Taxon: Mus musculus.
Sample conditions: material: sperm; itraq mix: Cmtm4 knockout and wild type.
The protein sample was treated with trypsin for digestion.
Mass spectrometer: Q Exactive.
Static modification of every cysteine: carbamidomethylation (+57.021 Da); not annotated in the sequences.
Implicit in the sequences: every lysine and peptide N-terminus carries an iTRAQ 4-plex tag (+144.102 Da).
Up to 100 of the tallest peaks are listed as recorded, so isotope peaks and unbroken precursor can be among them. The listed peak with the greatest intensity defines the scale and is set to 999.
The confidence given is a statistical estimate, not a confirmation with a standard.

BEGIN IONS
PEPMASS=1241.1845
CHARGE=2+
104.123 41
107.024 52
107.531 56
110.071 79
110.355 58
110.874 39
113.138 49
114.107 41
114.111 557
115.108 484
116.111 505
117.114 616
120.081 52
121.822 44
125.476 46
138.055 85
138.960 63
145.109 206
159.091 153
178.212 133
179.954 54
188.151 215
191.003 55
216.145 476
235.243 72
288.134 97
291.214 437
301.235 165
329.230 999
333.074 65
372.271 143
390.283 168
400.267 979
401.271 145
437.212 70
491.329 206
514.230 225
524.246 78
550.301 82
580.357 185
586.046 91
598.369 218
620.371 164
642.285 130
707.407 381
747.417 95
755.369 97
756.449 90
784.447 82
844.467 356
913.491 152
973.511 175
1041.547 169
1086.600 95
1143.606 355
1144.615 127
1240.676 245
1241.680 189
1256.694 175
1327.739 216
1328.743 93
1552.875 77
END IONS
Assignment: ALAPTWEQLALGLEHSETVK
Estimated confidence: 99%
Modifications: only the fixed ones | Precursor error: +1.0 ppm | Explained intensity: 85% | Backbone bonds with an ion: 18 of 19 | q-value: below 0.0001 | Species: Mus musculus | Measured neutral mass: 2480.354 Da
Ion assignments: {"110.07": "immonium H", "114.11": "tag reporter", "114.11": "tag reporter", "115.11": "tag reporter", "116.11": "tag reporter", "117.11": "tag reporter", "145.11": "tag ion", "159.09": "immonium W", "188.15": "a1", "216.15": "b1", "288.13": "TW internal", "291.21": "y1", "301.24": "a2", "329.23": "b2", "372.27": "a3", "390.28": "y2", "400.27": "b3", "401.27": "b3 isotope", "437.21": "GLEH internal", "491.33": "y3", "514.23": "PTWE internal", "580.36": "b5-H2O", "598.37": "b5", "620.37": "y4", "642.29": "PTWEQ internal", "707.41": "y5", "755.37": "PTWEQL internal", "756.45": "a6", "784.45": "b6", "844.47": "y6", "913.49": "b7", "973.51": "y7", "1041.55": "b8", "1086.60": "y8", "1143.61": "y9", "1144.62": "y9 isotope", "1256.69": "y10", "1327.74": "y11", "1328.74": "y11 isotope"}